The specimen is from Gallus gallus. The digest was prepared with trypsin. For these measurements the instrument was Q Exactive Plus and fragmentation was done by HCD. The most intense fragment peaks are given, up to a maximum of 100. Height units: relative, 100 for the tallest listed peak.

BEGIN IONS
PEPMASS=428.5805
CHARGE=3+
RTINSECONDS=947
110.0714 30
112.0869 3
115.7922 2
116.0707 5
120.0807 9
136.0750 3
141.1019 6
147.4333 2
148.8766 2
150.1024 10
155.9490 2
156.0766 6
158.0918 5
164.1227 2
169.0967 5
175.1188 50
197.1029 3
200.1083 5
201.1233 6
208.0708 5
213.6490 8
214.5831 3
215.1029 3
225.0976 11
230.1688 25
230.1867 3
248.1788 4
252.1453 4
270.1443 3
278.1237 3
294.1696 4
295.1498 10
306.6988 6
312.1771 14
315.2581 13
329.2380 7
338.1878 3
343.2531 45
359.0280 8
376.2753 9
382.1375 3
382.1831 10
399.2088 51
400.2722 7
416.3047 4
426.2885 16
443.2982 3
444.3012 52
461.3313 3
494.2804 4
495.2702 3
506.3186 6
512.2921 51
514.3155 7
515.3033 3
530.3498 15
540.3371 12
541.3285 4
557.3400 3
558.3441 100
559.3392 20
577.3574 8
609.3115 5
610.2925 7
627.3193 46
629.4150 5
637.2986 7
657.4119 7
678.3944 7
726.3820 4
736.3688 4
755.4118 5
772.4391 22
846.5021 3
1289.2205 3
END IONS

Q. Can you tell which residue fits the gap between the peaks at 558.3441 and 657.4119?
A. The gap amounts to 99.0678; the matching residue is valine (V) at residue mass 99.0684.

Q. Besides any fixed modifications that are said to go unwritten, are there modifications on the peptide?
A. Yes. Reportable: a TMT 6/10/11-plex tag on the N-terminus.

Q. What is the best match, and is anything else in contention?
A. [TMT6plex]-LTNVDLSHR [99%]

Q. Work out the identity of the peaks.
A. imm H 110.0714, imm R-NH3 112.0869, y1-NH3 158.0918, y1 175.1188, int(SH-CO) 197.1029, y3^2+ 200.1083, int(LS) 201.1233, int(VD) 215.1029, int(SH) 225.0976, whole tag 230.1688, y2-NH3 295.1498, y2 312.1771, a1 315.2581, b1 343.2531, y3-NH3 382.1831, y3 399.2088, a2 416.3047, b2-H2O 426.2885, b2 444.3012, y4-H2O 494.2804, y4-NH3 495.2702, y4 512.2921, a3 530.3498, b3-H2O 540.3371, b3 558.3441, y5-H2O 609.3115, y5-NH3 610.2925, y5 627.3193, a4 629.4150, b4 657.4119, y6 726.3820, b5-NH3 755.4118, b5 772.4391

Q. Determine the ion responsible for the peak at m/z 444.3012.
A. Ion: b2. m/z: 444.3012. Corresponds to the first 2 residues (LT), charge 1+.

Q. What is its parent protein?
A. Titin (A0A8V0ZUU8), residues 5503 to 5511; number of other genes with the same peptide: 9.